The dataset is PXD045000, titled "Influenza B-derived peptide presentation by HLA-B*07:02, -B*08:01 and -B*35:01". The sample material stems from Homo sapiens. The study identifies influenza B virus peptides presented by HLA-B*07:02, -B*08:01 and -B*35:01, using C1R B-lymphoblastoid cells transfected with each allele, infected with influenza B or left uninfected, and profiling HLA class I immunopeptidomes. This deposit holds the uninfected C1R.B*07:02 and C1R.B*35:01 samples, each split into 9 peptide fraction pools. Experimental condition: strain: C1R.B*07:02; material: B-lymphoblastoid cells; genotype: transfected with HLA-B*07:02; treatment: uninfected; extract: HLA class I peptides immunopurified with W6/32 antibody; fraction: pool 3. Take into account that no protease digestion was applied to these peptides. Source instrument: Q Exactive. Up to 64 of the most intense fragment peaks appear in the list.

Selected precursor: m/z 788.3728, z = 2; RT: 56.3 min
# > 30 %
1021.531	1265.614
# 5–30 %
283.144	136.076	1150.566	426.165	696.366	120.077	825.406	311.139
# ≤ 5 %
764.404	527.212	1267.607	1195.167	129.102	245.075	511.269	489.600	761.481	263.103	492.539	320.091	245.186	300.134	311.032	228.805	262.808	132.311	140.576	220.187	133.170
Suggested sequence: YFDEPVELRSSSF (90%)
Modifications: none | Molecular formula: C72H102N16O24 | Matched intensity: 80% | Backbone bonds with an ion: 5 of 12 | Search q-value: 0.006 | Protein match: ADP-ribosylation factor GTPase-activating protein 3 (ARFGAP3, Q9NP61) | Taxon: Homo sapiens | Order not shown by the fragments: Y1-F2, P5-V6, L8-F13
Ions assigned: 696.37 y6; 825.41 y7; 1021.53 y9; 511.27 y9^2; 1150.57 y10; 1265.61 y11; 311.14 b2; 426.17 b3; 283.14 a2; 245.08 internal DE; 263.10 internal FD; 136.08 imm Y